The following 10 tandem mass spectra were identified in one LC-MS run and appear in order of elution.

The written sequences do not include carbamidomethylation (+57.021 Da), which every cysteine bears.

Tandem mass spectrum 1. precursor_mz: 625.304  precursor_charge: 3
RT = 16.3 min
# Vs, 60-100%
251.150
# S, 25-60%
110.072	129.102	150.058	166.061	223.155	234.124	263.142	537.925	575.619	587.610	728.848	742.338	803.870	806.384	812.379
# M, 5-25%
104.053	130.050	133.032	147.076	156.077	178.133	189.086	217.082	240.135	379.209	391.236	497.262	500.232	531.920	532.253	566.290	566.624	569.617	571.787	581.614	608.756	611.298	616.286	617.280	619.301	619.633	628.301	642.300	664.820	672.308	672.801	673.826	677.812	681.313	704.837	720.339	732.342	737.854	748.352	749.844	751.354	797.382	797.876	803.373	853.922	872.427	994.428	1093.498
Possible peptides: {"LHQSHEEREHAEKLM": "99%"}
Modifications: none; Backbone bonds with an ion: 10 of 14; Measured neutral mass: 1872.890 Da; Stretches of unproven order: H5-E6, E7-H10
Assigned peaks: 251.150 = b2, 587.610 = y14+++, 806.384 = b13++, 812.379 = y13++, 110.072 = immonium H, 803.870 = y13-NH3++, 742.338 = b12++, 150.058 = y1, 223.155 = a2, 263.142 = y2, 379.209 = b3, 748.352 = y12++, 803.373 = y13-H2O++, 619.633 = precursor-NH3+++, 677.812 = b11++, 853.922 = b14-H2O++, 642.300 = b10++, 619.301 = precursor-H2O+++, 391.236 = y3, 797.876 = b13-NH3++, 704.837 = y11++, 732.342 = b6, 797.382 = b13-H2O++, 104.053 = immonium M, 571.787 = y9++

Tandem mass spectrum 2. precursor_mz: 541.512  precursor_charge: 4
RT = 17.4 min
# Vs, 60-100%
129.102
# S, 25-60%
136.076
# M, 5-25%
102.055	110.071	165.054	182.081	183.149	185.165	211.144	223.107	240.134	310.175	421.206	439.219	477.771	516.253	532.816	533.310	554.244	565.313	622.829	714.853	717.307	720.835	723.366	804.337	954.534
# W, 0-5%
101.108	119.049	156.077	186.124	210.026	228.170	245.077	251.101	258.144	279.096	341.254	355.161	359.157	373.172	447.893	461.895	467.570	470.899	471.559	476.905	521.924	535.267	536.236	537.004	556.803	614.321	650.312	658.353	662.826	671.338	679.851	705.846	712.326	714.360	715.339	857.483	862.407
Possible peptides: {"KVIGKGSEKSDDNSYDEKY with an M+1 precursor": "99%"}
Modifications: none; Backbone bonds with an ion: 10 of 18; Measured neutral mass: 2162.019 Da (M+1 peak); Stretches of unproven order: K1-V2, G4-D11
Assigned peaks: 136.076 = immonium Y, 554.244 = y4, 182.081 = y1, 240.134 = internal-EK-H2O, 717.307 = y5, 310.175 = y2, 439.219 = y3, 622.829 = b12++, 223.107 = internal-SY-CO, 804.337 = y6, 421.206 = y3-H2O, 714.853 = b14-NH3++, 102.055 = immonium E, 723.366 = b14++, 211.144 = b2-NH3, 565.313 = b11++, 536.236 = y4-H2O, 186.124 = internal-GK, 341.254 = b3, 258.144 = internal-EK, 359.157 = y5++, 714.360 = b14-H2O++, 556.803 = b11-NH3++, 355.161 = internal-DEK-H2O, 537.004 = precursor-NH3++++, 228.170 = b2, 245.077 = internal-DE, 671.338 = b13-NH3++, 279.096 = internal-YD, 679.851 = b13++, 101.108 = a1, 373.172 = internal-DEK, 862.407 = b16++, 251.101 = internal-SY

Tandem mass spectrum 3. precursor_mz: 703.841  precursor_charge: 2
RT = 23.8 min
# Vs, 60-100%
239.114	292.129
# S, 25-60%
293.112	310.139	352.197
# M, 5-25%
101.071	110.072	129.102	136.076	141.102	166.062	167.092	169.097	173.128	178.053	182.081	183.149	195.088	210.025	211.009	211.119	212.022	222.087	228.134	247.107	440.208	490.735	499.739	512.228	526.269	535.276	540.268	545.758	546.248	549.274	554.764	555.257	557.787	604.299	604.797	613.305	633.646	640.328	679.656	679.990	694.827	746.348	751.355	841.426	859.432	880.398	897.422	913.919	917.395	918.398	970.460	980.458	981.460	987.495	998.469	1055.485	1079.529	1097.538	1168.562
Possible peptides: {"THICKEQTVQY": "99%"}
Modifications: only the fixed ones; Backbone bonds with an ion: 8 of 10; Measured neutral mass: 1405.667 Da; Stretches of unproven order: T1-H2, E6-Q7
Assigned peaks: 239.114 = b2, 292.129 = y2-H2O, 293.112 = y2-NH3, 352.197 = b3, 310.139 = y2, 1097.538 = b9, 1168.562 = y9, 136.076 = immonium Y, 101.071 = immonium Q, 512.228 = b4, 1079.529 = b9-H2O, 110.072 = immonium H, 182.081 = y1, 613.305 = b10++, 897.422 = b7, 540.268 = b9-H2O++, 490.735 = b8-H2O++, 499.739 = b8++, 228.134 = internal-VQ, 751.355 = b6-H2O, 549.274 = b9++, 1055.485 = y8, 998.469 = b8, 880.398 = b7-NH3, 211.119 = a2, 980.458 = b8-H2O, 440.208 = b7-H2O++, 604.797 = b10-H2O++ M+1, 604.299 = b10-H2O++, 640.328 = b5, 694.827 = precursor-H2O++

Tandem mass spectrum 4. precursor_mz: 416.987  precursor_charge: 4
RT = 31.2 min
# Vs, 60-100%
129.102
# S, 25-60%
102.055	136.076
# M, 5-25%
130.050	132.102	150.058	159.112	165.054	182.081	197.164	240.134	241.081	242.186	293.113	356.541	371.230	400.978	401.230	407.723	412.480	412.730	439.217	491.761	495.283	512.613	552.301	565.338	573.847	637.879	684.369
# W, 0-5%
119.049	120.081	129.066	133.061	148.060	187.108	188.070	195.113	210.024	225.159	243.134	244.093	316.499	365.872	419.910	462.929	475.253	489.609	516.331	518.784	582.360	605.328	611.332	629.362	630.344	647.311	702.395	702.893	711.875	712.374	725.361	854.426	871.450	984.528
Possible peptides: {"KIKEENEKLLKEY with an M+1 precursor": "99%"}
Modifications: none; Backbone bonds with an ion: 7 of 12; Measured neutral mass: 1663.919 Da (M+1 peak); Stretches of unproven order: K3-E5, N6-E7, K8-L9, K11-E12
Assigned peaks: 136.076 = immonium Y, 102.055 = immonium E, 412.730 = precursor-NH3++++ M+1, 412.480 = precursor-NH3++++, 182.081 = y1, 242.186 = b2, 552.301 = y4, 439.217 = y3, 293.113 = y2-H2O, 371.230 = internal-IKE, 512.613 = y12+++, 491.761 = b8-NH3++, 611.332 = b5-NH3, 225.159 = b2-NH3, 712.374 = y11++ M+1, 871.450 = b7, 711.875 = y11++, 854.426 = b7-NH3, 518.784 = y8++

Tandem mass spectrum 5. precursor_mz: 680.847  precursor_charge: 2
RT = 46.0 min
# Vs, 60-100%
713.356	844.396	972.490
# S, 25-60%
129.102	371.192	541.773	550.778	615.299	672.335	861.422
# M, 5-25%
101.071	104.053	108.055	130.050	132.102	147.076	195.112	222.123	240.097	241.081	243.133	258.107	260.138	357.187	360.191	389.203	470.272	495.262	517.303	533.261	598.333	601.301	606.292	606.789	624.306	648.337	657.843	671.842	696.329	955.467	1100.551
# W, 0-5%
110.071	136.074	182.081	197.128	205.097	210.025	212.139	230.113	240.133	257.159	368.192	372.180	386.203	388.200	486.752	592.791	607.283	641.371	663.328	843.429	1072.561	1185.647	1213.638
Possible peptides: {"RAEIQDMKQEL": "99%"}
Modifications: none; Backbone bonds with an ion: 8 of 10; Measured neutral mass: 1359.679 Da; Stretches of unproven order: R1-E3
Assigned peaks: 713.356 = b6, 972.490 = b8, 844.396 = b7, 550.778 = b9++, 541.773 = b9-H2O++, 615.299 = b10++, 371.192 = y3-H2O, 672.335 = precursor-NH3++, 132.102 = y1, 258.107 = internal-QE, 101.071 = immonium Q, 598.333 = b5, 243.133 = y2-H2O, 1100.551 = b9, 389.203 = y3, 357.187 = b3, 648.337 = y5, 470.272 = b4, 606.789 = b10-NH3++, 671.842 = precursor-H2O++, 104.053 = immonium M, 240.097 = internal-QE-H2O, 606.292 = b10-H2O++, 955.467 = b8-NH3, 696.329 = b6-NH3, 368.192 = internal-KQE-H2O, 1072.561 = a9, 388.200 = internal-MKQ, 486.752 = b8++, 372.180 = y3-NH3, 386.203 = internal-KQE, 230.113 = internal-QE-CO, 257.159 = internal-KQ

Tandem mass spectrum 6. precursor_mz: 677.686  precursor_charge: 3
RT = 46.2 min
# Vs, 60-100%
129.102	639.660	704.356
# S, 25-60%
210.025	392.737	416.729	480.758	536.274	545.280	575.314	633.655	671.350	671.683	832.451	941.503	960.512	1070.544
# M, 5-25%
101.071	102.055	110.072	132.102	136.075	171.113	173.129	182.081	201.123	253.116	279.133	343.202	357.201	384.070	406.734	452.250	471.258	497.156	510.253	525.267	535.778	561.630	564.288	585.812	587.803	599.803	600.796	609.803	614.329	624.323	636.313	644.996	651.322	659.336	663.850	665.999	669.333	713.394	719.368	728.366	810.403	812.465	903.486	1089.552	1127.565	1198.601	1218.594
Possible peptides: {"AKREEVVEEGAKEARSEL with an M+1 precursor": "99%"}
Modifications: none; Backbone bonds with an ion: 10 of 17; Measured neutral mass: 2030.036 Da (M+1 peak); Stretches of unproven order: A1-E5, A14-E17
Assigned peaks: 704.356 = y6, 480.758 = y9++, 671.683 = precursor-NH3+++, 941.503 = b8, 545.280 = y10++, 575.314 = y5, 960.512 = y9, 832.451 = y7, 671.350 = precursor-H2O+++, 1070.544 = b9, 536.274 = y10-H2O++, 416.729 = y7++, 713.394 = b6, 1198.601 = b11, 812.465 = b7, 1089.552 = y10, 102.055 = immonium E, 728.366 = b13++, 1218.594 = y11, 903.486 = y8, 471.258 = b8++, 452.250 = y8++, 564.288 = b10++, 132.102 = y1, 535.778 = b9++, 609.803 = y11++, 1127.565 = b10, 663.850 = b12++, 614.329 = b5, 406.734 = b7++, 357.201 = b6++, 719.368 = b13-H2O++, 599.803 = b11++, 659.336 = y12++, 600.796 = y11-H2O++

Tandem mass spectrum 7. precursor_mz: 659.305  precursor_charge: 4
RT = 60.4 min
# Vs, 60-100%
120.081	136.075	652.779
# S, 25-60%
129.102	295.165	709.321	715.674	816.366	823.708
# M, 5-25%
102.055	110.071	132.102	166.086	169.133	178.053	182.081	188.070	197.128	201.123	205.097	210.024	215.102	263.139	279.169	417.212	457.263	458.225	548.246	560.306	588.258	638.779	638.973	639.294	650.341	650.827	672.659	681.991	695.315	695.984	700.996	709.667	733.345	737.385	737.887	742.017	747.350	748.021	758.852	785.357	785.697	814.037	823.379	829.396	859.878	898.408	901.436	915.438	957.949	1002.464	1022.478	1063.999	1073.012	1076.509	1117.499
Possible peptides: {"NRREMEETEEIVDSPNRPGNNF with an M+1 precursor": "99%"}
Modifications: none; Backbone bonds with an ion: 11 of 21; Measured neutral mass: 2633.191 Da (M+1 peak); Stretches of unproven order: N1-E6, E7-E9, P15-R17, P18-G19
Assigned peaks: 652.779 = b10++, 120.081 = immonium F, 709.321 = b11++, 816.366 = b6, 823.708 = b21+++ M+1, 915.438 = y8, 166.086 = y1, 588.258 = b9++, 785.697 = b20+++ M+1, 823.379 = b21+++, 102.055 = immonium E, 758.852 = b12++, 1117.499 = y10, 1002.464 = y9, 785.357 = b20+++, 695.984 = b17+++, 458.225 = y8++, 859.878 = b14++, 548.246 = y5, 747.350 = b19+++, 898.408 = y8-NH3, 215.102 = internal-VD

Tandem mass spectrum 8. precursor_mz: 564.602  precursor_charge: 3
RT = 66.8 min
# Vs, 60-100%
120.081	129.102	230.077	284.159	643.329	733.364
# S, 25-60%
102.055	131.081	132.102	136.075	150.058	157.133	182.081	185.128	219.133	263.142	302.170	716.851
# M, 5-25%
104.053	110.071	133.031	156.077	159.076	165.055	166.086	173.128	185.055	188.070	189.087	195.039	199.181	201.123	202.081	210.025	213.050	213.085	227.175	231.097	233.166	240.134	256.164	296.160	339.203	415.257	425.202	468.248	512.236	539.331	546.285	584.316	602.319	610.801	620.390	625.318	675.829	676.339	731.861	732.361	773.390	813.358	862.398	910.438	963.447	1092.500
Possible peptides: {"DNLEKETEGLRQEM": "99%"}
Modifications: none; Backbone bonds with an ion: 9 of 13; Measured neutral mass: 1690.784 Da; Stretches of unproven order: D1-N2, L3-E4, L10-R11, Q12-E13
Assigned peaks: 643.329 = b11++, 230.077 = b2, 733.364 = y6, 150.058 = y1, 102.055 = immonium E, 104.053 = immonium M, 732.361 = y12++ M+1, 610.801 = y10++, 1092.500 = y9, 202.081 = a2, 963.447 = y8, 213.050 = b2-NH3, 862.398 = y7, 731.861 = y12++, 813.358 = b7-NH3, 676.339 = y5

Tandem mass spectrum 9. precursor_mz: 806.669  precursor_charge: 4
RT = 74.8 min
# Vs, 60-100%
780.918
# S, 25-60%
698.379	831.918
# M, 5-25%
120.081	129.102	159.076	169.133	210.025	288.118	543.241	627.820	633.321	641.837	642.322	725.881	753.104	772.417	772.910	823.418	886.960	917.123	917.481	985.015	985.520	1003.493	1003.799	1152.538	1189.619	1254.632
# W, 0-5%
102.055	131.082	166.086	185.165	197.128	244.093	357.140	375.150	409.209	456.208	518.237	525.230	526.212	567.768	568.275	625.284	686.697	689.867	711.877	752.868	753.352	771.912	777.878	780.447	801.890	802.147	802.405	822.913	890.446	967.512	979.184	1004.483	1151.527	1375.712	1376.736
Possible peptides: {"TGESVSVIKHTDPVPDPRAVNQDKKNMLF with an M+1 precursor": "90%"}
Modifications: none; Backbone bonds with an ion: 8 of 28; Measured neutral mass: 3222.647 Da (M+1 peak); Stretches of unproven order: T1-G2, V5-D12, P13-V14, P15-D16, P17-D23, K24-L28
Assigned peaks: 780.918 = y13++, 831.918 = b16++, 985.520 = y17++ M+1, 627.820 = b12++, 159.076 = b2, 985.015 = y17++, 886.960 = y15++, 725.881 = b14++, 288.118 = b3, 543.241 = b6-H2O, 120.081 = immonium F, 772.417 = y13-H2O++ M+1, 169.133 = internal-PV-CO, 1254.632 = b12, 823.418 = b16-H2O++ M+1, 456.208 = b5-H2O, 197.128 = internal-PV, 375.150 = b4, 357.140 = b4-H2O, 102.055 = immonium E, 409.209 = internal-DPVP, 131.082 = a2, 822.913 = b16-H2O++, 244.093 = internal-QD, 780.447 = y6, 979.184 = y26+++, 771.912 = y13-H2O++, 166.086 = y1

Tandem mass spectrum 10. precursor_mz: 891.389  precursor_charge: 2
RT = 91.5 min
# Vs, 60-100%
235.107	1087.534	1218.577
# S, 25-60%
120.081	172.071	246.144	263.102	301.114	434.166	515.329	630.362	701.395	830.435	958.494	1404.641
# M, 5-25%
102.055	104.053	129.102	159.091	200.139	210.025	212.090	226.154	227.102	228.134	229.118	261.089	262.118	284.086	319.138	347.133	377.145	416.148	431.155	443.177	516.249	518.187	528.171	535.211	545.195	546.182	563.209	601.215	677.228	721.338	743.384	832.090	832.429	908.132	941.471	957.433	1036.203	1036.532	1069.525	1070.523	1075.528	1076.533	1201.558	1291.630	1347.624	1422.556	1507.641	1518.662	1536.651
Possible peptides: {"DFNGEMEQEADRINL with an M+1 precursor": "90%"}
Modifications: none; Backbone bonds with an ion: 12 of 14; Measured neutral mass: 1780.763 Da (M+1 peak); Stretches of unproven order: D1-F2, N14-L15
Assigned peaks: 235.107 = a2, 1218.577 = y10, 1087.534 = y9, 958.494 = y8, 701.395 = y6, 263.102 = b2, 830.435 = y7, 301.114 = internal-NGE, 515.329 = y4, 120.081 = immonium F, 1404.641 = y12, 246.144 = y2, 434.166 = b4, 172.071 = internal-NG, 630.362 = y5, 229.118 = y2-NH3, 563.209 = b5, 941.471 = y8-NH3, 546.182 = b5-NH3, 518.187 = internal-EMEQ, 377.145 = b3, 228.134 = y2-H2O, 1347.624 = y11, 1070.523 = y9-H2O M+1, 1422.556 = b12, 319.138 = internal-FNG, 1069.525 = y9-H2O, 262.118 = internal-FN, 261.089 = internal-EM, 677.228 = b6-NH3, 1201.558 = y10-NH3, 102.055 = immonium E, 104.053 = immonium M, 545.195 = b5-H2O, 535.211 = a5

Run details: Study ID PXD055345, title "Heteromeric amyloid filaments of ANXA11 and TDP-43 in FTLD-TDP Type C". Sample source (organism): Homo sapiens. Recorded for this sample: material: prefrontal cortex, sarkosyl-insoluble filament extract; clinical group: FTLD-TDP type C; extract: sarkosyl-insoluble, chymotrypsin digest; fraction: 1. Digestion: chymotrypsin. MS2 spectra: HCD, acquired on Q Exactive Plus.